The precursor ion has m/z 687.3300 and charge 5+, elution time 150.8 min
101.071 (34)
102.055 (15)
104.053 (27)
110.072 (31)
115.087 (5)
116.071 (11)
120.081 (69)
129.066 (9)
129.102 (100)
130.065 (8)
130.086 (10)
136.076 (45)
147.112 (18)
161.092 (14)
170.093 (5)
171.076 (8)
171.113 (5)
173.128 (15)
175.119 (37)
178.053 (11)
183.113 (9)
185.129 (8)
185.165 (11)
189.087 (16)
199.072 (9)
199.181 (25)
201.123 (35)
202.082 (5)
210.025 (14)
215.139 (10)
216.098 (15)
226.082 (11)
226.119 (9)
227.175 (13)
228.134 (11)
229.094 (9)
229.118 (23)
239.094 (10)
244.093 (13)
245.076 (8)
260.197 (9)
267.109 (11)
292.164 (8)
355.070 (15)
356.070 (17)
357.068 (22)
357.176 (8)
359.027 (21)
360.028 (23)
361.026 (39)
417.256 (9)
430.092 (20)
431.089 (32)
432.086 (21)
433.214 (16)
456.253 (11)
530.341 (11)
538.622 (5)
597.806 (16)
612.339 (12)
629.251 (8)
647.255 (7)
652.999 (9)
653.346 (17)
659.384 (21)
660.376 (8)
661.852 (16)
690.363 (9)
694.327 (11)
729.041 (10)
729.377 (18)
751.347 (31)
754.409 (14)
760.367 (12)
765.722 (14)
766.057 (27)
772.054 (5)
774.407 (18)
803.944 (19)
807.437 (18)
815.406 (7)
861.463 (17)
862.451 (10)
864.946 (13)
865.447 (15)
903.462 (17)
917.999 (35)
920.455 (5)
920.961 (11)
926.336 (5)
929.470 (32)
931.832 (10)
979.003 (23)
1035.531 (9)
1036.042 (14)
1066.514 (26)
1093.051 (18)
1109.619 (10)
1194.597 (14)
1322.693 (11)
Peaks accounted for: 101.071 is imm. Q | 102.055 is imm. E | 104.053 is imm. M | 136.076 is imm. Y | 161.092 is a2 | 171.076 is b2-H2O | 175.119 is y1 | 189.087 is b2 | 357.176 is QDL internal | 417.256 is y3 | 530.341 is y4 | 538.622 is y12 3+ | 597.806 is y9 2+ | 629.251 is b6-H2O | 647.255 is b6 | 652.999 is y15 3+ | 653.346 is y10-NH3 2+ | 659.384 is y5 | 661.852 is y10 2+ | 729.041 is y17 3+ | 729.377 is y17 3+ 13C | 774.407 is y6 | 807.437 is y12 2+ | 815.406 is y19 3+ | 864.946 is y13 2+ | 865.447 is y13 2+ 13C | 903.462 is y7 | 920.455 is y14-H2O 2+ | 920.961 is y14-NH3 2+ | 929.470 is y14 2+ | 979.003 is y15 2+ | 1035.531 is y16 2+ | 1066.514 is y8 | 1093.051 is y17 2+ | 1194.597 is y9 | 1322.693 is y10
Possible identities:
#1 TSQNSELN[+0.9840]NMQDLVEDYKKKYEDEINKR (prob. 0.40)
#2 TSQNSELNN[+0.9840]MQDLVEDYKKKYEDEINKR (prob. 0.35)
#3 TSQNSELNNMQ[+0.9840]DLVEDYKKKYEDEINKR (prob. 0.15)
#4 TSQNSELNNMQDLVEDYKKKYEDEINKR selected as M+1 (prob. 0.05)
Observed mass: 3431.614 Da

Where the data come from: In terms of species, the sample is from Homo sapiens. The sample: material: peripheral blood mononuclear cells; treatment: untreated control; extract: cytoplasmic proteins; method: LC-MS/MS, Q Exactive. Proteins were subjected to digestion with trypsin. Fragmentation type: HCD.